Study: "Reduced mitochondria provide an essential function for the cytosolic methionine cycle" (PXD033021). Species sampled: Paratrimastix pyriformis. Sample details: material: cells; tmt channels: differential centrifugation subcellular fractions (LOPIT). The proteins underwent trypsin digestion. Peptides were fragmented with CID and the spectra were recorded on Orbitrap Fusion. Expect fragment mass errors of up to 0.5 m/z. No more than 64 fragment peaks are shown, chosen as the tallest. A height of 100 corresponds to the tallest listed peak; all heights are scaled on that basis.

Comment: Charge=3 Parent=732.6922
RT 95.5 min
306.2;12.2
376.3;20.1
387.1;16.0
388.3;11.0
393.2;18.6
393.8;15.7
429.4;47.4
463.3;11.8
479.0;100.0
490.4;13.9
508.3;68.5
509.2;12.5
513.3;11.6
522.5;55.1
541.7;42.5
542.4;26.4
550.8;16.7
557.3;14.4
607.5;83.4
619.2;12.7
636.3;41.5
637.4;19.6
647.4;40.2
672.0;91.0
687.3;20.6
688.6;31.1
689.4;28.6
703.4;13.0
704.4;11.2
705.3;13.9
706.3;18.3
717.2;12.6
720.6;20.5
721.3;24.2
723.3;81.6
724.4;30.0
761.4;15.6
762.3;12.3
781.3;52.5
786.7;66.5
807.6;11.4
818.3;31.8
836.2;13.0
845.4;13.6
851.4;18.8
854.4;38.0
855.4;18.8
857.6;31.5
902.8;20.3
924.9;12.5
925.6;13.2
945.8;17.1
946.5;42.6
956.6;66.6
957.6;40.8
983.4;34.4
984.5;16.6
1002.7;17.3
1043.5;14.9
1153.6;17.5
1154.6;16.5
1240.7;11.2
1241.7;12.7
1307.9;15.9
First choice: [+229.1629]-ASNAGGVAVSGLEMSQN[+0.9840]SMR (confidence 75%) / [+229.1629]-ASNAGGVAVSGLEMSQ[+0.9840]NSMR (confidence 25%)
Localization is not certain.
Observed mass: 2195.055 Da
Peak annotations, taking the likeliest candidate:
b9++	479.0
b13++	672.0
b12++	607.5
y6	723.3
y4	508.3
b9	956.6
b10++	522.5
b15++	781.3
y5	636.3
b9 isotope	957.6
y7	854.4
y8	983.4
b8	857.6
y6 isotope	724.4
b6	687.3
b17++	902.8
y5 isotope	637.4
y7 isotope	855.4
y3	393.2
y6-NH3 or y13++	706.3
y10	1153.6
b19-H2O++	1002.7
b11++	550.8
y8 isotope	984.5
b10	1043.5
y6-H2O	705.3
b16++	845.4
b16-H2O++	836.2
y4 isotope	509.2
y2	306.2
b10-H2O++	513.3
y11	1240.7